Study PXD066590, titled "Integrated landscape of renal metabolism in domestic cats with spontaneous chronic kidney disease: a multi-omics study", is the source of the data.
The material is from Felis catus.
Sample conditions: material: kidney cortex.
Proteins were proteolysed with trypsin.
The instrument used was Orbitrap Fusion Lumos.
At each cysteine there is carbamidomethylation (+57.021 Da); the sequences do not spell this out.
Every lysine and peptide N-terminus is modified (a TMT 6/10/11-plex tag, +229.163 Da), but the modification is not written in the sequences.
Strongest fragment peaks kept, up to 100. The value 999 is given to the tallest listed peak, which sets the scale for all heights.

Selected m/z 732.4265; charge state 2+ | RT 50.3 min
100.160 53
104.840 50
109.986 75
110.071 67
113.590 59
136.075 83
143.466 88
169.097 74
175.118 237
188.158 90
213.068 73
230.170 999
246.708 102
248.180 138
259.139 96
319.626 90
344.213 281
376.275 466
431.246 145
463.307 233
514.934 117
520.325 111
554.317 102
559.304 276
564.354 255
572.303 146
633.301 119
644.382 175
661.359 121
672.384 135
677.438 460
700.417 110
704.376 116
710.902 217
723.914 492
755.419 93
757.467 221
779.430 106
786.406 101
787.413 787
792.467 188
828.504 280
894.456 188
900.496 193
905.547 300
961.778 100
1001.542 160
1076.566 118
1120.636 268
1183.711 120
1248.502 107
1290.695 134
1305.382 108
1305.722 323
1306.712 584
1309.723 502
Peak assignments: y1+ 376.275, y2+ 463.307, y3+ 564.354, y4+ 677.438, y5+ 792.467, y6+ 905.547, y8+ 1120.636, b1+ 344.213, b2+ 431.246, b3+ 559.304, b4+ 672.384, b5+ 787.413, b6+ 900.496, b7+ 1001.542, precursor-NH3++ 723.914, cleaved tag 230.170
Likeliest peptide: NSQLDLTSK (confidence 99%)
PTMs: only the fixed ones | Molecular formula: C57[13C]8H112N14[15N]2O21 | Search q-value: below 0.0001 | Protein match: Acylglycerol kinase, mitochondrial (AGK, A0ABI7YVQ5) | Species: Felis catus